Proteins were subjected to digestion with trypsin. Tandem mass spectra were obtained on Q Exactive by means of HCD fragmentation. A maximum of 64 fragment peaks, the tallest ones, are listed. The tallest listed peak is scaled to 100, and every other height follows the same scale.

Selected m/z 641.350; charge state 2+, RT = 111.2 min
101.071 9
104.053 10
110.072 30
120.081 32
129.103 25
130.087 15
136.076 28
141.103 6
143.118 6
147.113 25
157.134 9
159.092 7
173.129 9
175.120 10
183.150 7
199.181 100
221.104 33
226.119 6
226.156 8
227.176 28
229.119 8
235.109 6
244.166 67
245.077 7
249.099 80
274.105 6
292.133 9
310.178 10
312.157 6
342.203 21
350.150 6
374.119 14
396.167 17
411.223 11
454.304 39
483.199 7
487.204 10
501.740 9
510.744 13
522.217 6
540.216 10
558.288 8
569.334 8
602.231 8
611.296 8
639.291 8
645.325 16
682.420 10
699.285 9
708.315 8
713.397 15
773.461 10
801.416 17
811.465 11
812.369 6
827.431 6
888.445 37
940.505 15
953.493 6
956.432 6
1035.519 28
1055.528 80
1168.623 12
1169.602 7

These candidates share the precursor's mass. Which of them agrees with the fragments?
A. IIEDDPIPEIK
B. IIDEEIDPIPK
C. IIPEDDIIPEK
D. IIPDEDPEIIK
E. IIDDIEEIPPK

IIDEEIDPIPK, option B. For the b and y ions, the match counts are 5 for A, 11 for B, 4 for C, 4 for D and 8 for E.

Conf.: 99%
Annotation: [(199.181, "a2"), (1055.528, "y9"), (244.166, "y2"), (454.304, "y4"), (227.176, "b2"), (147.113, "y1"), (129.103, "y1-18"), (342.203, "b3"), (130.087, "y1-17"), (940.505, "y8"), (374.119, "int. DEE"), (1168.623, "y10"), (811.465, "y7"), (682.420, "y6"), (487.204, "int. IDEE"), (569.334, "y5"), (226.156, "y2-18")]